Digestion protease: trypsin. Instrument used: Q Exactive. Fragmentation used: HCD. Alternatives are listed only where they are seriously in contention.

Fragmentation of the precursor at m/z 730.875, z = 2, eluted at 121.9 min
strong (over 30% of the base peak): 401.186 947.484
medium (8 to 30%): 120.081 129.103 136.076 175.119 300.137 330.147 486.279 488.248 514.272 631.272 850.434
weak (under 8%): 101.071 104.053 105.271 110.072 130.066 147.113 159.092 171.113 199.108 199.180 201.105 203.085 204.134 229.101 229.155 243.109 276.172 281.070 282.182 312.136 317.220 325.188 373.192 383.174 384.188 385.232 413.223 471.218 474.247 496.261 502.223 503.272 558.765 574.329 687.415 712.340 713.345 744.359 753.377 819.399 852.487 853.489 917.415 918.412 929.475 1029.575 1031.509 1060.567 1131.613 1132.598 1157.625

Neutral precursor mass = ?
1459.735 Da, from (m/z − 1.00728) × 2.

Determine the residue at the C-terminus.
Lysine (K)

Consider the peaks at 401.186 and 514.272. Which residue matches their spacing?
With a residue mass of 113.084, leucine or isoleucine (L/I) matches the gap of 113.086.

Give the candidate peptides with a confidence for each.
1. TPMAIPPSYADLGK (confidence 0.99)

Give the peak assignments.
y1 +K at 147.113, y2 +G at 204.134, y3 +L at 317.220, y7 at 753.377, y8 +P at 850.434, y9 +P at 947.484, y9(2+) at 474.247, y10 +I at 1060.567, y11 +A at 1131.613, b2 +TP at 199.108, b3 +M at 330.147, b4 +A at 401.186, b5 +I at 514.272, y1-18 at 129.103, y9-18 at 929.475, b3-18 at 312.136, b4-18 at 383.174, b5-18 at 496.261, a2 at 171.113, a4 at 373.192, a5 at 486.279, internal-PM-28 at 201.105, internal-MA at 203.085, internal-PM at 229.101, internal-AIP at 282.182, internal-PMA at 300.137, internal-PMAI at 413.223, internal-PPSYAD at 631.272, imm M at 104.053, imm Y at 136.076

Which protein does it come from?
Non-selective voltage-gated ion channel VDAC2 (VDAC2, A0A8V0ZV58, Gallus gallus), residues 32 to 45.

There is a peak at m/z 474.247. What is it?
The ion y9(2+) accounts for m/z 474.247: the last 9 residues (PPSYADLGK), charge 2+.

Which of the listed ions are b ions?
b2, b3, b4 and b5.